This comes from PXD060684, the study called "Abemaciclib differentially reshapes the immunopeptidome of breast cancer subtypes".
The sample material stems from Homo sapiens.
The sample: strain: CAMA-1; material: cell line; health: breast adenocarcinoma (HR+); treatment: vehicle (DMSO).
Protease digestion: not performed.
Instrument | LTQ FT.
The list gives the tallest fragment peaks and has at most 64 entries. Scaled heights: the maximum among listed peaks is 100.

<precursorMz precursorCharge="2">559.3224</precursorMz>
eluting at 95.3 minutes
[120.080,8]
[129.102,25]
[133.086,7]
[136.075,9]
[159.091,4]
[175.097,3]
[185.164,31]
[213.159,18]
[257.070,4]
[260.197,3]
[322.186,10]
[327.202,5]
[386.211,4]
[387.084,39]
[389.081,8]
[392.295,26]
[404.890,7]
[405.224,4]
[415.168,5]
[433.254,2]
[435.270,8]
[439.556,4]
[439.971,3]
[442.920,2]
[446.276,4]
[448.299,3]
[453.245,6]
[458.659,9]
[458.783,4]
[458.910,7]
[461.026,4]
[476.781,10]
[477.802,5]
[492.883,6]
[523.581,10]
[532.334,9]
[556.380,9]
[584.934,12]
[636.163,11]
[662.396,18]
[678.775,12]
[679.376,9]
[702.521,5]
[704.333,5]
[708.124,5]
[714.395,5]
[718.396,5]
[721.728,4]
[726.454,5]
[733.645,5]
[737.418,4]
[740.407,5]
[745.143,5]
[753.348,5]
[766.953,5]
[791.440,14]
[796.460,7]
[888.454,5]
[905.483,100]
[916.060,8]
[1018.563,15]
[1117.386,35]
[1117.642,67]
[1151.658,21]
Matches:
1. VLNENLLRF (confidence 99%)
Modifications: none
Elemental formula: C51H84N14O14
Matched intensity: 35%
Cleavages seen: 7 of 8
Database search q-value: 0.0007
Annotated peaks: 120.080 immonium F, 185.164 a2, 213.159 b2, 322.186 y2, 327.202 b3, 435.270 y3, 453.245 y7++, 476.781 b8++, 662.396 y5, 791.440 y6, 796.460 b7, 888.454 y7-NH3, 905.483 y7, 1018.563 y8